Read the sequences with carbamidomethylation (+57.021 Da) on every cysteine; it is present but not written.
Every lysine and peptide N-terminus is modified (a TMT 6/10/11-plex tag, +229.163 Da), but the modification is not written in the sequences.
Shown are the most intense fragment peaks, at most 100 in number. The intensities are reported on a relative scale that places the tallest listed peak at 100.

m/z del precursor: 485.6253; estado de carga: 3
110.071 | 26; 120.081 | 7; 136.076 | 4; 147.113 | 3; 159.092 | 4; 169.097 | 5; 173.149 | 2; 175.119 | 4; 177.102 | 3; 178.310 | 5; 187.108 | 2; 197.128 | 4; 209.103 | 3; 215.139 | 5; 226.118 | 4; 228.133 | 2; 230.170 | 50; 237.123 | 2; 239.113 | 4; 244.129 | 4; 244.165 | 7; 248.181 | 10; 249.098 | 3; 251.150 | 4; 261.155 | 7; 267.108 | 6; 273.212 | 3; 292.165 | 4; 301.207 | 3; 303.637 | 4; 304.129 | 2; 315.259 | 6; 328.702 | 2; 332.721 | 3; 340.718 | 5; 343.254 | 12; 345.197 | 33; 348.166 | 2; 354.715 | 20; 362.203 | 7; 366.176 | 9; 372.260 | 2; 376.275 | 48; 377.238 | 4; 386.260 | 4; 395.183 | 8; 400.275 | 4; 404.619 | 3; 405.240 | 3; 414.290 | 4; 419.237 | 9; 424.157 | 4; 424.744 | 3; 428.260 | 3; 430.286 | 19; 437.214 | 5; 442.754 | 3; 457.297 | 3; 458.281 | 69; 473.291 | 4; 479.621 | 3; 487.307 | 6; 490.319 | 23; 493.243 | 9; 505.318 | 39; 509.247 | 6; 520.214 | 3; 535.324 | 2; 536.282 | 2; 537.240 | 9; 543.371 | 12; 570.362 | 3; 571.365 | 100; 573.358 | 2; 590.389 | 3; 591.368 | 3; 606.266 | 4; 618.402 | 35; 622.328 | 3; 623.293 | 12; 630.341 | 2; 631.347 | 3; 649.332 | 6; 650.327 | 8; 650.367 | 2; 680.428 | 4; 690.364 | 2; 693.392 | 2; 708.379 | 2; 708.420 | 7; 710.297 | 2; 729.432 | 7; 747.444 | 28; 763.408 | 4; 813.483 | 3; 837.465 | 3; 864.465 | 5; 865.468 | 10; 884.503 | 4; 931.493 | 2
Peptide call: DIIHELEK [99%]
Calculated monoisotopic mass: 1453.8546 Da; Bond coverage: 7 of 7; Protein match: BAR/IMD domain-containing adapter protein 2-like 1 (Baiap2l1, Q9DBJ3); Location: 99-106; Taxon: Mus musculus; Measured neutral mass: 1453.854 Da; Order not shown by the fragments: none
Peaks accounted for:
110.071 → immonium H
230.170 → tag ion
239.113 → HE-CO internal
249.098 → HE-H2O internal
251.150 → IH internal
267.108 → HE internal
345.197 → b1
354.715 → b4 2+
376.275 → y1
419.237 → b5 2+
430.286 → a2
442.754 → y5 2+
458.281 → b2
479.621 → parent-H2O 3+
487.307 → y2-H2O
505.318 → y2
543.371 → a3
571.365 → b3
618.402 → y3
680.428 → a4
708.420 → b4
729.432 → y4-H2O
747.444 → y4
837.465 → b5
884.503 → y5

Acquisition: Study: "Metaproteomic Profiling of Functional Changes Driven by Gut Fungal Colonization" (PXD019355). Origin (species): Mus musculus. Jejunal tissue lysed by bead-beating, trypsin digested, TMT 6-plex labelled, C18 nanoLC 120 min gradient, Orbitrap Fusion Lumos with MS2 and MS3 (SPS) acquisition. Conditions of this sample: material: jejunal tissue. The digest was prepared with trypsin. MS2 spectra: HCD, acquired on Orbitrap Fusion Lumos.